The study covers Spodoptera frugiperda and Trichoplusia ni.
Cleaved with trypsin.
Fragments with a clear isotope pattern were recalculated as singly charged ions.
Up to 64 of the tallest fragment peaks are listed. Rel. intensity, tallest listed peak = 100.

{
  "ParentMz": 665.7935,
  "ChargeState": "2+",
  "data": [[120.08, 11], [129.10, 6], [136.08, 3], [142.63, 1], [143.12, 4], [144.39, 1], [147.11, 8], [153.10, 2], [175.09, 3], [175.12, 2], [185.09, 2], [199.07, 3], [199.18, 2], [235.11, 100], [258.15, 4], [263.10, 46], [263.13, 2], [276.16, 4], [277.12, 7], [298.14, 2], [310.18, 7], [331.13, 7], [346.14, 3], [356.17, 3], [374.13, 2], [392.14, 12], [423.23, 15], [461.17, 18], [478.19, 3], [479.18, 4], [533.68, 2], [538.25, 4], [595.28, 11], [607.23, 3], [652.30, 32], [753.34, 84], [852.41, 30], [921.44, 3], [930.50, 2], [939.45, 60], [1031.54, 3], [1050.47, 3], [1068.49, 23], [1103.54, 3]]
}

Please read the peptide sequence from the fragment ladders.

The precursor ion at m/z 665.7935 carries charge 2+, so its neutral mass is 1329.572 Da.

Beginning at water plus a proton (19.018), read the y ions from the C-terminus:
y1 147.11: +128.09 = K
y2 276.16: +129.05 = E
y3 423.23: +147.07 = F
y4 538.25: +115.02 = D
y5 595.28: +57.03 = G
y6 652.30: +57.02 = G
y7 753.34: +101.04 = T
y8 852.41: +99.07 = V
y9 939.45: +87.04 = S
y10 1068.49: +129.04 = E
How far from the last y ion to MH+? 262.09 = a gap that may be D + F, or M + M (this step gives no order)

b series, reading in from the N-terminus, initial value a proton (1.007):
b2 263.10: +262.09 = a gap that may be D + F, or M + M (this step gives no order)
b3 392.14: +129.04 = E
b4 479.18: +87.04 = S

These singly charged ions give only part of the sequence: <gap 262.09>ESVTGGDFEK.

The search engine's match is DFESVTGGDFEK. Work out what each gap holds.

The gap of 262.09 is DF, calculated 262.095.
Peptide mass: 1329.572 Da (calculated).

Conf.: 99%
Peaks accounted for:
y1	147.11
y2	276.16
y3	423.23
y4	538.25
y5	595.28
y6	652.30
y7	753.34
y8	852.41
y9	939.45
y10	1068.49
b2	263.10
b3	392.14
b4	479.18
y1-H2O	129.10
y2-H2O	258.15
y9-H2O	921.44
y10-H2O	1050.47
b3-H2O	374.13
b4-H2O	461.17
a2	235.11
int. FE	277.12
int. TGGD	331.13
imm(F)	120.08